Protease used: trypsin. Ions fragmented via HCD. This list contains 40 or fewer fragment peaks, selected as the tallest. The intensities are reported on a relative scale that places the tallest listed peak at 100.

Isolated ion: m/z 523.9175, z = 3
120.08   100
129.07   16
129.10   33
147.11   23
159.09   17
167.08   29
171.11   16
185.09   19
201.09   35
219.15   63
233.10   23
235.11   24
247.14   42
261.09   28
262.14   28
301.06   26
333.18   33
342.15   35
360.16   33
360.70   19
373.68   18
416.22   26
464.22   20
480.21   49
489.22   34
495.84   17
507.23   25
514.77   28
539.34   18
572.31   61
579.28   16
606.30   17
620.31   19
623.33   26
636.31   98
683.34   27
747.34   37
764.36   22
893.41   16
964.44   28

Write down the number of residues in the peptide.
14 residues.

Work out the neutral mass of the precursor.
Computed: 1568.731 Da. Method: (m/z − 1.00728) × 3.

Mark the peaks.
120.08 = immonium F | 129.10 = y1-H2O | 147.11 = y1 | 171.11 = internal VA | 201.09 = internal AE | 219.15 = internal VF-CO | 233.10 = a2 | 247.14 = internal VF | 261.09 = b2 | 262.14 = y2 | 333.18 = y3 | 342.15 = b3-H2O | 360.16 = b3 | 373.68 = y7-H2O 2+ | 416.22 = y4-CH4SO | 480.21 = y4 | 489.22 = b4-H2O | 507.23 = b4 | 572.31 = y6-CH4SO | 579.28 = y5 | 606.30 = b5 | 636.31 = y6 | 747.34 = y7-NH3 | 764.36 = y7 | 893.41 = y8 | 964.44 = y9

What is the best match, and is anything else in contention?
EMVFVAEQGVM(+15.99)ADK, very high